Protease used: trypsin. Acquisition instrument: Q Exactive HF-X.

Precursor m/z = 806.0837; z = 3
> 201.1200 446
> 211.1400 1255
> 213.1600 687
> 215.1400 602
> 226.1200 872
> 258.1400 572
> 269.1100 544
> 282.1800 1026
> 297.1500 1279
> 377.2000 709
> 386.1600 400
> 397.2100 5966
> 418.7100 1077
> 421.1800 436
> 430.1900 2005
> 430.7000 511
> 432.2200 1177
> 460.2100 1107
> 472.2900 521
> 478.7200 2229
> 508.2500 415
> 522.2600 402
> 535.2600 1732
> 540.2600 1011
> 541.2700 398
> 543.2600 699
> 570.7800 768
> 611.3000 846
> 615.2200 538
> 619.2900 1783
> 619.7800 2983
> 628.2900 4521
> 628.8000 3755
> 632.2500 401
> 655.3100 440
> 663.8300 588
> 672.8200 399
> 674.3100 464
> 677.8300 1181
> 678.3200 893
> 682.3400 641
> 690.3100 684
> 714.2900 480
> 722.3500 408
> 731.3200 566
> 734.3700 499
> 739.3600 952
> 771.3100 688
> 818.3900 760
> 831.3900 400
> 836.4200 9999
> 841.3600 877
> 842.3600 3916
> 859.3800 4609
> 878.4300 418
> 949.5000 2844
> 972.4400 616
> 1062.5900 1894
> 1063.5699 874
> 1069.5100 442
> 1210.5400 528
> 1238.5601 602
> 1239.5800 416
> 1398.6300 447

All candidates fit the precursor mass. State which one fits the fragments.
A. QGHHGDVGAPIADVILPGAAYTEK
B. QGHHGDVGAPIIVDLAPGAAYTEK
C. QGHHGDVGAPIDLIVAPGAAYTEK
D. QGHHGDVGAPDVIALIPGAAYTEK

Choose A, QGHHGDVGAPIADVILPGAAYTEK.

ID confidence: confident
Explained peaks: {"int(VI)": 213.1600, "int(GAP)": 226.1200, "y2-H2O": 258.1400, "int(API)": 282.1800, "y5-H2O^2+": 297.1500, "y3": 377.2000, "b8-NH3^2+": 386.1600, "int(PIAD)": 397.2100, "y8^2+": 418.7100, "b9^2+": 430.1900, "b4": 460.2100, "b10^2+": 478.7200, "y4-H2O": 522.2600, "b11^2+": 535.2600, "y4": 540.2600, "b12^2+": 570.7800, "y5": 611.3000, "b6-NH3": 615.2200, "b13-H2O^2+": 619.2900, "b13-NH3^2+": 619.7800, "b13^2+": 628.2900, "b6": 632.2500, "b14^2+": 677.8300, "y6": 682.3400, "b7-NH3": 714.2900, "b7": 731.3200, "b15^2+": 734.3700, "y7": 739.3600, "b8-NH3": 771.3100, "y8-H2O": 818.3900, "y8": 836.4200, "b9-H2O": 841.3600, "b9-NH3": 842.3600, "b9": 859.3800, "y9": 949.5000, "y10": 1062.5900, "b11": 1069.5100, "b13-NH3": 1238.5601}